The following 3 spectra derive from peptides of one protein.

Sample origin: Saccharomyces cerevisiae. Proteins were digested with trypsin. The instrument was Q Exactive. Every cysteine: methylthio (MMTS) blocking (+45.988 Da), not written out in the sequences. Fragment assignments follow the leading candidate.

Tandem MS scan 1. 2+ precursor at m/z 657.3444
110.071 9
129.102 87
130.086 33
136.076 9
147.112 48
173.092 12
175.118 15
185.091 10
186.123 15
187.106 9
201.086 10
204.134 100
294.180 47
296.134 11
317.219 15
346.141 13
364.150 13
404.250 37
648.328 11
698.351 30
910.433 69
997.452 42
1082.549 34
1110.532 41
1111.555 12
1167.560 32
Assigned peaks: 147.112 [y1 +K] | 204.134 [y2 +G] | 317.219 [y3 +L] | 404.250 [y4 +S] | 201.086 [b2 +AE] | 698.351 [b6] | 910.433 [b8 +PD] | 997.452 [b9 +S] | 1110.532 [b10 +L] | 1167.560 [b11 +G] | 129.102 [y1-H2O] | 130.086 [y1-NH3] | 186.123 [y2-H2O] | 187.106 [y2-NH3] | 173.092 [a2] | 1082.549 [a10] | 648.328 [precursor-H2O 2+]
Match: AENLRNPDSLGK, 99%

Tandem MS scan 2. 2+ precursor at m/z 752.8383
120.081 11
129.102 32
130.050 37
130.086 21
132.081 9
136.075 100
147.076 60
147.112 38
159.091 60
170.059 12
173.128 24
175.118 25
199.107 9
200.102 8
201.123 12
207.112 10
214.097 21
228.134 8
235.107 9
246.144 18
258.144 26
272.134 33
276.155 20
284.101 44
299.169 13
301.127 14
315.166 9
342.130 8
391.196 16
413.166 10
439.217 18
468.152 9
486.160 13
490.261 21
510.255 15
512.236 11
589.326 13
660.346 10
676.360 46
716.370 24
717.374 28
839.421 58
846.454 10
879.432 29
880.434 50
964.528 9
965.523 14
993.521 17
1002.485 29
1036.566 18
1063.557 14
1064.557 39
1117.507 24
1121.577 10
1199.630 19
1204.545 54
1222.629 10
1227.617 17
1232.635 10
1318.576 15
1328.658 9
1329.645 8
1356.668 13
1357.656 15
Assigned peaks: 175.118 [y1 +R] | 391.196 [y3 +TD] | 490.261 [y4 +V] | 589.326 [y5 +V] | 676.360 [y6 +S] | 839.421 [y7 +Y] | 1002.485 [y8 +Y] | 1117.507 [y9 +D] | 1204.545 [y10 +S] | 1318.576 [y11 +N] | 301.127 [b2 +WN] | 272.134 [y2-H2O] | 284.101 [b2-NH3] | 486.160 [b4-NH3] | 173.128 [internal VT-CO] | 201.123 [internal VT] | 136.075 [imm(Y)] | 159.091 [imm(W)]
Match: WNSDYYSVVTDR, 99%
Another precursor seems to contribute: RDPYLAYIAYEK (2+), giving 147.112 [y1] | 276.155 [y2] | 439.217 [y3] | 510.255 [y4] | 716.370 [b6] | 879.432 [b7] | 1063.557 [b9]

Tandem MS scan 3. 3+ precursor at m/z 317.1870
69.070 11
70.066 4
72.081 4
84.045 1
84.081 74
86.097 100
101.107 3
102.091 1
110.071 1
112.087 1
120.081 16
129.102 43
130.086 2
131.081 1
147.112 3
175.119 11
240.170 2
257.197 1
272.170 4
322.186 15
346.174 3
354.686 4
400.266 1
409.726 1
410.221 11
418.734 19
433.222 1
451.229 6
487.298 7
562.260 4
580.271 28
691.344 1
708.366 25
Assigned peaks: 175.119 [y1 +R] | 322.186 [y2 +F] | 451.229 [y3 +E] | 580.271 [y4 +E] | 708.366 [y5 +K] | 354.686 [y5 2+] | 418.734 [y6 2+ +K] | 433.222 [y3-H2O] | 562.260 [y4-H2O] | 691.344 [y5-NH3] | 346.174 [y5-NH3 2+] | 409.726 [y6-H2O 2+] | 410.221 [y6-NH3 2+] | 257.197 [internal KK] | 84.045 [imm(E-H2O)] | 84.081 [imm(K-NH3)] | 86.097 [imm(L/I)] | 101.107 [imm(K)] | 112.087 [imm(R-NH3)] | 120.081 [imm(F)]
Match: IKKEEFR, 99%

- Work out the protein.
  Tricalbin-2 (TCB2, P48231).

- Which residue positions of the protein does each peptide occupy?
  WNSDYYSVVTDR (567-578), AENLRNPDSLGK (659-670), IKKEEFR (822-828).

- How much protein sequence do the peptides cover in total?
  The peptides cover 31 of the 1178 residues, i.e. 3%.